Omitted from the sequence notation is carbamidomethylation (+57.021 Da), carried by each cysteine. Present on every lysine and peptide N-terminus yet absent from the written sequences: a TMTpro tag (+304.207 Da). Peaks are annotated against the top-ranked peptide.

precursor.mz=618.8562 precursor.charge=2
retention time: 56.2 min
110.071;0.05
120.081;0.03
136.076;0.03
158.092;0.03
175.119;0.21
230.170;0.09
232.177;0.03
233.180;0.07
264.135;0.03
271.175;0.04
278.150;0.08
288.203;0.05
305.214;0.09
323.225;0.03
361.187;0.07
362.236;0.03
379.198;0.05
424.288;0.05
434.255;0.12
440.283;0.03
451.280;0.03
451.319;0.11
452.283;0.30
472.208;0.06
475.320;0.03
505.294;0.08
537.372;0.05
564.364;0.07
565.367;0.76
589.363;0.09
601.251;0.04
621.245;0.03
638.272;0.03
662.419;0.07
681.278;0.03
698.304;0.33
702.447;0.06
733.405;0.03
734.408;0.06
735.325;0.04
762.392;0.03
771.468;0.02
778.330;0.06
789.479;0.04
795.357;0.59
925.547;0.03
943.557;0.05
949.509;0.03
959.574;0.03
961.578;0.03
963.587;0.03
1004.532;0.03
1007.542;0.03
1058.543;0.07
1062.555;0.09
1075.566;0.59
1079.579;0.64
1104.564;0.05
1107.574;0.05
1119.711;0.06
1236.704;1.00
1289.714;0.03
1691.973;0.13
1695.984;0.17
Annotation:
* 158.092 = y1-NH3
* 175.119 = y1
* 271.175 = y2-NH3
* 288.203 = y2
* 305.214 = intact tag
* 362.236 = b1
* 475.320 = b2
* 589.363 = b3
* 702.447 = b4
* 762.392 = y6
* 771.468 = b5-H2O
* 789.479 = b5
* 949.509 = b6
* 1236.704 = parent
What it could be: {"GINLSCIR": "probable"}
Modified residues: only the fixed ones | Chemical formula: C46[13C]7H94N14[15N]2O15S | Precursor error: -0.2 ppm | Cleavages seen: 7 of 7 | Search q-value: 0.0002 | Protein: Disco-interacting protein 2 homolog B (Dip2b, A0ABK0M0J6) | Observed mass: 1235.698 Da | Order taken from the database: none

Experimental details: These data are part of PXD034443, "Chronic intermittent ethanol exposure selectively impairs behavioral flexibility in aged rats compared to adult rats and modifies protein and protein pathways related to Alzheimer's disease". Taxon: Rattus norvegicus. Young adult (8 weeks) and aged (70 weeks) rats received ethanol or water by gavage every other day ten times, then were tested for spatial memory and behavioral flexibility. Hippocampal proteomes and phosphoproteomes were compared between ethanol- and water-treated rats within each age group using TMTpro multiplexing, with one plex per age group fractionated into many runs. Sample details: material: hippocampus; time: aged (70 weeks old at start); tmt mix: ethanol gavage and water gavage rats; fraction: 10. The peptides come from proteins digested with trypsin. Acquisition was done on Q Exactive HF.